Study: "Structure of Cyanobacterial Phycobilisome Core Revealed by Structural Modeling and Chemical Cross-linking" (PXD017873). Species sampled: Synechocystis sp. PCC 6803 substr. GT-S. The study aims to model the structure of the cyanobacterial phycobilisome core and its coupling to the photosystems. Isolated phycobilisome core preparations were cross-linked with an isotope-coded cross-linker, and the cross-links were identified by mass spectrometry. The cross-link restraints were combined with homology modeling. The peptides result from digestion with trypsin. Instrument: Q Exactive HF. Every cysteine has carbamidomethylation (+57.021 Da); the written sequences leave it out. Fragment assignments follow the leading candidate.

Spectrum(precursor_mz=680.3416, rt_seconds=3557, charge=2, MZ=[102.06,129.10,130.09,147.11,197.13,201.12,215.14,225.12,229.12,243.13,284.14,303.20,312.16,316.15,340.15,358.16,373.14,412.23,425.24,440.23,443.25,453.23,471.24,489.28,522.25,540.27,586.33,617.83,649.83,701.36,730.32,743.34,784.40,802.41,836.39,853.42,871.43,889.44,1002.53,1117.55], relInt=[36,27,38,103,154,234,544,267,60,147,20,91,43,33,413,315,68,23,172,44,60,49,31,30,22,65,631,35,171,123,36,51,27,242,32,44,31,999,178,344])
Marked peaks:
147.11	y1
303.20	y3
489.28	y4
586.33	y5
701.36	y6
802.41	y7
889.44	y8
1002.53	y9
1117.55	y10
243.13	b2
358.16	b3
471.24	b4
129.10	y1-H2O
130.09	y1-NH3
784.40	y7-H2O
871.43	y8-H2O
225.12	b2-H2O
340.15	b3-H2O
453.23	b4-H2O
540.27	b5-H2O
102.06	a1
215.14	a2
443.25	a4
201.12	int IS
229.12	int LD
284.14	int PW
316.15	int DIS
440.23	int PWGV
Leading candidate: ELDISTDPWGVK 99%
Molecular formula: C61H94N14O21 | Calculated monoisotopic mass: 1358.6718 Da | Precursor error: -2.3 ppm | Cleavages seen: 9 of 11 | Protein match: Uncharacterized protein slr1128 (slr1128, P72655) | Position in protein: 142-153 | Organism: Synechocystis sp. | Neutral mass: 1358.669 Da | Residues whose order the peaks leave open: E1-L2, G10-V11